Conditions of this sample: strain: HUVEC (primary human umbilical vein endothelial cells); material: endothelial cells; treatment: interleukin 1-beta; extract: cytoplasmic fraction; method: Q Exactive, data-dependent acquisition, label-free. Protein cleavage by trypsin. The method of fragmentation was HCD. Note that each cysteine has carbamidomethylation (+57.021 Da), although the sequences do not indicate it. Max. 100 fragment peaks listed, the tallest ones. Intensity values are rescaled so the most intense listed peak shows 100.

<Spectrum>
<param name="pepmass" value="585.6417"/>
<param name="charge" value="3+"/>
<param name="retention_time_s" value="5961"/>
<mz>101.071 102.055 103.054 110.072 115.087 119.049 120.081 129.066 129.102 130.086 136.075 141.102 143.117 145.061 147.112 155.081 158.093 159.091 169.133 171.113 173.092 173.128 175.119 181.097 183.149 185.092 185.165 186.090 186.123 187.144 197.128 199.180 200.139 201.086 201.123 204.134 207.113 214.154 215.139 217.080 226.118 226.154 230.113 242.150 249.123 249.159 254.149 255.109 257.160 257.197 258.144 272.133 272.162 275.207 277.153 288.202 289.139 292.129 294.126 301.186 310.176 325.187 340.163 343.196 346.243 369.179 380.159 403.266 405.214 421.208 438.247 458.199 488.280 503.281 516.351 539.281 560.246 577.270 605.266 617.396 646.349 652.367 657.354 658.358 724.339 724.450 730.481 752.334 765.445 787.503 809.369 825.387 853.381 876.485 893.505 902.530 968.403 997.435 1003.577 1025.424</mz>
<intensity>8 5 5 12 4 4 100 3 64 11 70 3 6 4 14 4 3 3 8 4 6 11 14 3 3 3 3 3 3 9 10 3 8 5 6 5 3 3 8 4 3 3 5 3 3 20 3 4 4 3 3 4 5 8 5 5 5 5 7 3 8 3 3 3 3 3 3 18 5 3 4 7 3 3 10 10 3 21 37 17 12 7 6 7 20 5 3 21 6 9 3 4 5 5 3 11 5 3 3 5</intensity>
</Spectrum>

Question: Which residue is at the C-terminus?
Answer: K, lysine.

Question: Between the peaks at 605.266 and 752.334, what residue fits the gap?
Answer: The spacing comes out at 147.068. That corresponds to phenylalanine (F), residue mass 147.068.

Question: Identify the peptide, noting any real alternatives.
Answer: DREGFFTN(deam)GLTLGAKK (very strong)

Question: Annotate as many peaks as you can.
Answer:
102.055  imm(E)
120.081  imm(F)
129.102  y1-H2O
130.086  y1-NH3
147.112  y1
242.150  int. LGA
254.149  int. GLT-H2O
255.109  b2-NH3
257.160  int. GAK
257.197  y2-H2O
272.133  b2
272.162  int. GLT
275.207  y2
343.196  int. TLGA
346.243  y3
403.266  y4
458.199  b4
516.351  y5
577.270  a5
605.266  b5
617.396  y6
724.339  a6
730.481  y7
752.334  b6
787.503  y8
825.387  a7
853.381  b7
902.530  y9
968.403  b8
997.435  a9
1003.577  y10
1025.424  b9

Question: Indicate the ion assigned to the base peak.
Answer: That peak, m/z 120.081, is imm(F): the immonium ion of phenylalanine.

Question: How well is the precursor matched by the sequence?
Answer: Error in ppm: +1.9 (calculated m/z 585.6406).

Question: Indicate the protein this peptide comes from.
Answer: Profilin-2 (PFN2, P35080), residues 55 to 70.

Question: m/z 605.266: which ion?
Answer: mz=605.266; ion=b5; description=the first 5 residues (DREGF), charge 1+